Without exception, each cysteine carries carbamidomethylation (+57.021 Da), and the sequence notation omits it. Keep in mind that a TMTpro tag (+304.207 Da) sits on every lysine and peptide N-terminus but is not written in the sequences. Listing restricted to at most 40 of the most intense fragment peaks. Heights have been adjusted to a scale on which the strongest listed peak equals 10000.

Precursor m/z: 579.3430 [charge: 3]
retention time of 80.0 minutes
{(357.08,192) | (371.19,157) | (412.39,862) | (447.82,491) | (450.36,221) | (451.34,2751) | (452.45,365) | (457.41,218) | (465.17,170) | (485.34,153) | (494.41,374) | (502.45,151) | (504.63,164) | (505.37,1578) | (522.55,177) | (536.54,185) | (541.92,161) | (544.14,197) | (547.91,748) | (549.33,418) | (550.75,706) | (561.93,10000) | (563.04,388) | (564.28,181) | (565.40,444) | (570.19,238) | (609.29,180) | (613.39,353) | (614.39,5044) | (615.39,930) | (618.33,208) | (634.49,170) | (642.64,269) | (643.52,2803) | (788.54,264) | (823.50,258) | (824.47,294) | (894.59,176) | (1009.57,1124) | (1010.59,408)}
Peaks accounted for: 451.34 is y1 +K | 614.39 is y2 +Y | 457.41 is y5(2+) +ADI | 823.50 is b4 | 412.39 is b4(2+) | 447.82 is b5(2+) +A | 1009.57 is b6 +D | 561.93 is b7(2+) +I | 643.52 is b8(2+) +Y | 824.47 is y4-H2O | 452.45 is y1 M+1 | 615.39 is y2 M+1 | 1010.59 is b6 M+1
Putative peptide: YELIADIYK (secure, 99%)
Calculated mass: 1735.0053 Da
Mass error: +1.1 ppm
Matched intensity: 75%
Cleavages seen: 5 of 8

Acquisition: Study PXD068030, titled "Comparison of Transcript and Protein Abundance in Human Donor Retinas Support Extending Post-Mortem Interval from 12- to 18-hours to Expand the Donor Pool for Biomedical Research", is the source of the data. Species sampled: Homo sapiens. The sample: material: retina (macular punch inferior to fovea); mixed in multiplex: post-mortem interval 12 h and 18 h, 7 donors; fraction: high pH fraction 30% acetonitrile. The protease used was trypsin. MS instrument: Orbitrap Eclipse | fragmentation: CID. Fragment masses are of low resolution, good to about 0.5 m/z.